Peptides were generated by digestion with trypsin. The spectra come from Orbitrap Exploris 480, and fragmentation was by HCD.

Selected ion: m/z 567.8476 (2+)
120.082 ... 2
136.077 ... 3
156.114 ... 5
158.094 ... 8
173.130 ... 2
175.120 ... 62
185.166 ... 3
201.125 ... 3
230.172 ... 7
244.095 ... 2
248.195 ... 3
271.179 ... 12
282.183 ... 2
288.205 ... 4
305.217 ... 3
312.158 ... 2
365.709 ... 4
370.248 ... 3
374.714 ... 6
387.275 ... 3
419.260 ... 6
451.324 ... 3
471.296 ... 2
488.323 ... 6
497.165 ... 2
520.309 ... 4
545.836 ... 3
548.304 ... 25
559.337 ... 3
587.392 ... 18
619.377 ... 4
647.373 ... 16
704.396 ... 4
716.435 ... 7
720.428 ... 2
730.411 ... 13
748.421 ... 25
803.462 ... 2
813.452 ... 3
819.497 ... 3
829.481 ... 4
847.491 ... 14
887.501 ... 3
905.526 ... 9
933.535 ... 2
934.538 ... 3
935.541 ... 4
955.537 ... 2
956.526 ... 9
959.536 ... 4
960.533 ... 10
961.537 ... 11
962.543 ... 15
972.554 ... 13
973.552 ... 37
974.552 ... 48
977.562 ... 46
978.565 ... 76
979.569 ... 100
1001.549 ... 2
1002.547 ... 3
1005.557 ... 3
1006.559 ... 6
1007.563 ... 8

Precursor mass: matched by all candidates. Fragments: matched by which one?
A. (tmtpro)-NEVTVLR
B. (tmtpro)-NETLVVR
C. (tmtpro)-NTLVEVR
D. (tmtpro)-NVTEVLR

(tmtpro)-NEVTVLR, choice A. For the b and y ions, the match counts are 11 for A, 5 for B, 4 for C and 8 for D.

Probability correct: 99%
Explained peaks: y1-NH3 158.09, y1 175.12, y2-NH3 271.18, y2 288.21, whole tag 305.22, y3-NH3 370.25, y3 387.28, b1 419.26, y4-NH3 471.30, y4 488.32, a2 520.31, b2 548.30, precursor-NH3^2+ 559.34, y5 587.39, a3 619.38, b3 647.37, y6 716.44, a4 720.43, b4-H2O 730.41, b4 748.42, a5 819.50, b5-H2O 829.48, b5 847.49